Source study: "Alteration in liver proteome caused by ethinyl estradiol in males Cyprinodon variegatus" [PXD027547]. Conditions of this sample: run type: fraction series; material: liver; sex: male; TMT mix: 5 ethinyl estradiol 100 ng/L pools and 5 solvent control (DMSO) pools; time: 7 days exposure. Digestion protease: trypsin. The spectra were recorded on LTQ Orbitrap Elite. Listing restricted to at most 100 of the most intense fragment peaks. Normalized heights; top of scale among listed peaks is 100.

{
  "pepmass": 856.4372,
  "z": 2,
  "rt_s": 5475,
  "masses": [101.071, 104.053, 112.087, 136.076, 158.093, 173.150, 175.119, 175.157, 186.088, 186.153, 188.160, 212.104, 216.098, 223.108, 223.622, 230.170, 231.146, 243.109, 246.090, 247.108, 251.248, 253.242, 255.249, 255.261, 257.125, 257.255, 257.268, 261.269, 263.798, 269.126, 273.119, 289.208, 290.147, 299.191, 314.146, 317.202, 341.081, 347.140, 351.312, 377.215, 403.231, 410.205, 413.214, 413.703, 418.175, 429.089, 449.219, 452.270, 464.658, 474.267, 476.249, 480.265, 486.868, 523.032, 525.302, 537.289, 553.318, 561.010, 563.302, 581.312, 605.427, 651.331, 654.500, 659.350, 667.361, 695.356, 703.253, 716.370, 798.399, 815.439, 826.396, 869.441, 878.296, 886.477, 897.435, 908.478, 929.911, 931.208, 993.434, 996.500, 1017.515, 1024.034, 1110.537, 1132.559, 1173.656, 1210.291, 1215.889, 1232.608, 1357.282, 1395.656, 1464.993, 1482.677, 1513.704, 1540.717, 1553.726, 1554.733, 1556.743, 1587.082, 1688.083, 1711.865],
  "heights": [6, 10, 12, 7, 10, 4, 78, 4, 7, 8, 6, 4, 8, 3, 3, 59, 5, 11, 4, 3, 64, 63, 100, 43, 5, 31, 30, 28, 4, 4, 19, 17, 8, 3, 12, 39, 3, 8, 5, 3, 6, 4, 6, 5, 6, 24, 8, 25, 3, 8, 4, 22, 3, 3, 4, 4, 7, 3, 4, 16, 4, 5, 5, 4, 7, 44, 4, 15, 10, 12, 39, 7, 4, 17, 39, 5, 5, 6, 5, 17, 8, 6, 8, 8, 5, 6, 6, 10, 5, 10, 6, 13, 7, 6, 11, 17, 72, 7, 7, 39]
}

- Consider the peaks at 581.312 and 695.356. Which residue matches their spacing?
  The distance between the peaks is 114.044, which fits the residue mass of asparagine (N), 114.043.

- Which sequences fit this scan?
  1. [+229.1629]-SYTNMAVGGQAIDR	high

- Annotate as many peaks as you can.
  - y1, 175.12
- y2, 290.15
- y3, 403.23
- y4, 474.27
- y6, 659.35
- y7, 716.37
- y8, 815.44
- y9, 886.48
- y10, 1017.52
- y12, 1232.61
- y13, 1395.66
- b1, 317.20
- b2, 480.27
- b3, 581.31
- b4, 695.36
- b5, 826.40
- b6, 897.44
- b7, 996.50
- b9, 1110.54
- y1-NH3, 158.09
- y2-NH3, 273.12
- y9-NH3, 869.44
- b3-H2O, 563.30
- a1, 289.21
- a2, 452.27
- a3, 553.32
- a4, 667.36
- a5, 798.40
- p, 1711.87
- int(GGQ), 243.11
- int(GQA), 257.13
- int(GGQA), 314.15
- int(TNM), 347.14
- int(TNMA), 418.18
- imm Q, 101.07
- imm M, 104.05
- imm R-NH3, 112.09
- imm Y, 136.08
- whole tag, 230.17

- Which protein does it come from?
  Carnitine O-acetyltransferase (A0A3Q2CZ23), residues 514 to 527 (shared; other genes: 1).

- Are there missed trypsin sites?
  None present.